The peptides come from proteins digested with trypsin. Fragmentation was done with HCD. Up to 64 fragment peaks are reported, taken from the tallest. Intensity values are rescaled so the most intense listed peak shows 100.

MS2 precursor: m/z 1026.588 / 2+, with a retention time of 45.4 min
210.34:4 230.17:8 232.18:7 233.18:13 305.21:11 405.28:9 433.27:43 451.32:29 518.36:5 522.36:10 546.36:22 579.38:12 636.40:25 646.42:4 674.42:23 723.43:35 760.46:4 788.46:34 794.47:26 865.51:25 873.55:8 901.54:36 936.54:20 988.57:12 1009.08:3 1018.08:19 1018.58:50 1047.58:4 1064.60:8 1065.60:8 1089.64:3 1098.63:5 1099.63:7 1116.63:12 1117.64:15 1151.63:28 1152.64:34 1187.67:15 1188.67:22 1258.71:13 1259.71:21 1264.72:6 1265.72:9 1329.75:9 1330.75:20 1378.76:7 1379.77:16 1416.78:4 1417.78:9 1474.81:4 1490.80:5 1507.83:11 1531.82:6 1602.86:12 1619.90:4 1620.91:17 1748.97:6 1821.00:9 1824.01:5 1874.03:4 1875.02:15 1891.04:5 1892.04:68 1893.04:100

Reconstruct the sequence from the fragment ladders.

The precursor is at m/z 1026.588, its charge is 2+, and its neutral mass is 2051.161 Da.

y series, reading in from the C-terminus, initial value water plus a proton (19.018):
y1 451.32: +432.30 = K(+304.21)
y2 522.36: +71.04 = A
y3 579.38: +57.02 = G
y4 636.40: +57.02 = G
y5 723.43: +87.03 = S
y6 794.47: +71.04 = A
y7 865.51: +71.04 = A
y8 936.54: +71.03 = A
y9 1064.60: +128.06 = Q
y10 1151.63: +87.03 = S
y11 1264.72: +113.09 = L/I
y12 1378.76: +114.04 = N
y14 1619.90: +241.14 = perhaps L/I + Q (order unknown)
Subtracting the last y ion from MH+: 432.27 = Q with the terminal +304.21

From a start of one proton (1.007), the b ions read from the N-terminal end:
b1 433.27: +432.26 = Q with the terminal +304.21
b2 546.36: +113.09 = L/I
b3 674.42: +128.06 = Q
b4 788.46: +114.04 = N
b5 901.54: +113.08 = L/I
b6 988.57: +87.03 = S
b7 1116.63: +128.06 = Q
b8 1187.67: +71.04 = A
b9 1258.71: +71.04 = A
b10 1329.75: +71.04 = A
b11 1416.78: +87.03 = S

So the match is (tmtpro)-QLQNISQAAASGGAK(tmtpro), and its mass works out to 2051.162 Da. Caveat: nothing in these steps tells L from I.

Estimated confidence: very high, 99%
Peaks accounted for: intact tag at 305.21, a1 at 405.28, b1 at 433.27, y1 at 451.32, a2 at 518.36, y2 at 522.36, b2 at 546.36, y3 at 579.38, y4 at 636.40, a3 at 646.42, b3 at 674.42, y5 at 723.43, a4 at 760.46, b4 at 788.46, y6 at 794.47, y7 at 865.51, a5 at 873.55, b5 at 901.54, y8 at 936.54, b6 at 988.57, prec-17^2 at 1018.08, y9-17 at 1047.58, y9 at 1064.60, y9 13C at 1065.60, b7-18 at 1098.63, b7 at 1116.63, b7 13C at 1117.64, y10 at 1151.63, y10 13C at 1152.64, b8 at 1187.67, b9 at 1258.71, y11 at 1264.72, b10 at 1329.75, y12 at 1378.76, b11 at 1416.78, y14-17 at 1602.86, y14 at 1619.90